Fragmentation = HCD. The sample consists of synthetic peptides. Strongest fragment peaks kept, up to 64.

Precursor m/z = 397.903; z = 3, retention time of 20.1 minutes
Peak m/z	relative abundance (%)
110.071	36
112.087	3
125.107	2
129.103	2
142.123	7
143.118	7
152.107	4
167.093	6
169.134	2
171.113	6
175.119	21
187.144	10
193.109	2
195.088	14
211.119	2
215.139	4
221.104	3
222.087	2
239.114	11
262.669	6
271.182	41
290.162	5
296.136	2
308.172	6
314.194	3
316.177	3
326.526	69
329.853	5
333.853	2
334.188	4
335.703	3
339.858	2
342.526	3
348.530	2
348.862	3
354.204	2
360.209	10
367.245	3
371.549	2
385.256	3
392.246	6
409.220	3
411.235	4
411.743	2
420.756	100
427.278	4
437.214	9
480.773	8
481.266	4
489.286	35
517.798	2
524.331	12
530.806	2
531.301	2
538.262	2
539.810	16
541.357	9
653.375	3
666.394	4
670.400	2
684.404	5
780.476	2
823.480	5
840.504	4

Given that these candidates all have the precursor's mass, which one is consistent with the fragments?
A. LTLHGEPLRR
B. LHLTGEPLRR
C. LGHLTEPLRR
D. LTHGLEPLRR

Answer: D
Matching b and y ions: 8 for A, 6 for B, 8 for C and 12 for D.

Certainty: almost certain, 99%
Marked peaks:
175.119 y1 +R
541.357 y4 +PLR
271.182 y4++
670.400 y5 +E
335.703 y5++
392.246 y6++ +L
840.504 y7 +G
420.756 y7++
489.286 y8++ +H
326.526 y8+++
539.810 y9++ +T
360.209 y9+++
215.139 b2 +LT
409.220 b4 +HG
314.194 y2-NH3
427.278 y3-NH3
524.331 y4-NH3
262.669 y4-NH3++
653.375 y5-NH3
823.480 y7-NH3
480.773 y8-NH3++
530.806 y9-H2O++
531.301 y9-NH3++
334.188 b3-H2O
187.144 a2
143.118 int(GL-CO)
167.093 int(HG-CO)
171.113 int(GL)
195.088 int(HG)
211.119 int(TH-CO)
221.104 int(TH-H2O)
239.114 int(TH)
296.136 int(THG)
308.172 int(HGL)
367.245 int(PLR)
437.214 int(HGLE)
110.071 H immonium
112.087 R-NH3 immonium